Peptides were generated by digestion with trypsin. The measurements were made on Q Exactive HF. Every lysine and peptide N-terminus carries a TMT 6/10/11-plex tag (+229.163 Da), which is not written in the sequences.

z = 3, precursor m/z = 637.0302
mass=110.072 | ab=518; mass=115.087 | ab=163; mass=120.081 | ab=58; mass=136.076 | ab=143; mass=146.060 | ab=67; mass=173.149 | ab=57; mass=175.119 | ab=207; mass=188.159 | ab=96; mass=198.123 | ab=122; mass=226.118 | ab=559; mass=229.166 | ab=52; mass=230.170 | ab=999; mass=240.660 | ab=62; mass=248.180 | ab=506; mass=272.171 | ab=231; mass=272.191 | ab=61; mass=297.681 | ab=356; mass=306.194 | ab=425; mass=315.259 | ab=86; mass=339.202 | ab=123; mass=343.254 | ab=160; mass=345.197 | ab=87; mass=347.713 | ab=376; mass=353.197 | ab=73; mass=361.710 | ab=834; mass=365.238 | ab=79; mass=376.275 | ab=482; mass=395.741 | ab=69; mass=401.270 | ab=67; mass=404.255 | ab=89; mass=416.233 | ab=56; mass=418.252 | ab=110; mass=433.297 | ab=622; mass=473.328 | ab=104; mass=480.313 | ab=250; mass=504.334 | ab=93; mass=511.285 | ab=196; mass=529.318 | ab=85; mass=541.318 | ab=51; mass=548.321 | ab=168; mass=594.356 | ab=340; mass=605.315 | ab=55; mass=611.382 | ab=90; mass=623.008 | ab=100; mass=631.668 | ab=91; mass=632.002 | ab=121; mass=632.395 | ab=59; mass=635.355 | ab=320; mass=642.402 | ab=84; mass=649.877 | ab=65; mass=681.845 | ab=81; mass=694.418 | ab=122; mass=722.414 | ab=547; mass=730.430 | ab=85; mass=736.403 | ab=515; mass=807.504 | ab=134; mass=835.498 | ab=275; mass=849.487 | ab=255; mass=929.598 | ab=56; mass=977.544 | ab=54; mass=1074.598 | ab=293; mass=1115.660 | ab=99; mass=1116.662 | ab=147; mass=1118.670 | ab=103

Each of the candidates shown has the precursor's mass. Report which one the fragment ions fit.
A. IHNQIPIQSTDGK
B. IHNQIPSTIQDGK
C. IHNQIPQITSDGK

Chosen: C (IHNQIPQITSDGK). Matching b and y ions: 15 for A, 14 for B and 17 for C.

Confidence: very high
Explained peaks: y1 = 376.275, y2 = 433.297, y3 = 548.321, y4 = 635.355, y5 = 736.403, y6 = 849.487, y7 = 977.544, y8 = 1074.598, b1 = 343.254, b2 = 480.313, b2 2+ = 240.660, b3 = 594.356, b3 2+ = 297.681, b4 = 722.414, b4 2+ = 361.710, b5 = 835.498, b5 2+ = 418.252, b4-NH3 2+ = 353.197, a1 = 315.259, a4 = 694.418, a5 = 807.504, int. PQ-CO = 198.123, int. PQ = 226.118, int. QIP = 339.202, H immonium = 110.072, cleaved tag = 230.170